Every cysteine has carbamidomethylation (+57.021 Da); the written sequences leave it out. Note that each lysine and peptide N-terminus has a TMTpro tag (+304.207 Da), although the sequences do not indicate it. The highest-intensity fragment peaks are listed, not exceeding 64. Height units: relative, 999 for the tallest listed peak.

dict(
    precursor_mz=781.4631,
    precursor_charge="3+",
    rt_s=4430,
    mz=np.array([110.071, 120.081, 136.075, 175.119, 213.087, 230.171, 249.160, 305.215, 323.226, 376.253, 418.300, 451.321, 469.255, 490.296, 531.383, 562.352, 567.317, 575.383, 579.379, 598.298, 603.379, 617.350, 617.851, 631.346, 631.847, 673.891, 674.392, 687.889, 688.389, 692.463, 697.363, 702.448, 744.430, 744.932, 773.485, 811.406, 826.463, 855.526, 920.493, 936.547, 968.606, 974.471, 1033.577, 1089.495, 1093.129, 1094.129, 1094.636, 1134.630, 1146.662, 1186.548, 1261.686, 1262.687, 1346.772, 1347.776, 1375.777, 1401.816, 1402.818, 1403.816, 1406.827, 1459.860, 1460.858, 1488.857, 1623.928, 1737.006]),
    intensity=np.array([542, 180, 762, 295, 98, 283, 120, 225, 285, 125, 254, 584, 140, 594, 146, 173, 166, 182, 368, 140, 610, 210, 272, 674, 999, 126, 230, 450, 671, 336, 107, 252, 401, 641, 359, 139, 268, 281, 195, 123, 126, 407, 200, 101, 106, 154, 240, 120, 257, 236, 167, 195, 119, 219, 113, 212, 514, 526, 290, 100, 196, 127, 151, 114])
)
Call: IRPGFEEQILYLQK - 99%
Monoisotopic mass: 2341.3655 Da
Precursor mass error: +0.8 ppm
Bond coverage: 8 of 13
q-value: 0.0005
From protein: GRIP and coiled-coil domain-containing protein 2 (GCC2, Q8IWJ2)
Location: 190-203
Protein's organism: Homo sapiens
Precursor neutral mass: 2341.367 Da
Order taken from the database: R2-E7
Ions assigned:
120.081: immonium F
136.075: immonium Y
305.215: whole tag
418.300: b1
451.321: y1
562.352: y2-NH3
567.317: b7^2
579.379: y2
631.346: b8^2
631.847: b8^2+i
687.889: b9^2
688.389: b9^2+i
692.463: y3
744.430: b10^2
744.932: b10^2+i
855.526: y4
968.606: y5
1261.686: b8
1262.687: b8+i

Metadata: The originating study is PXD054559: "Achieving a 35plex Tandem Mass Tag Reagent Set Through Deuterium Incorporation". The sample was sourced from Homo sapiens. Sample details: material: cells. The proteins were cleaved with trypsin. MS/MS fragmentation: HCD.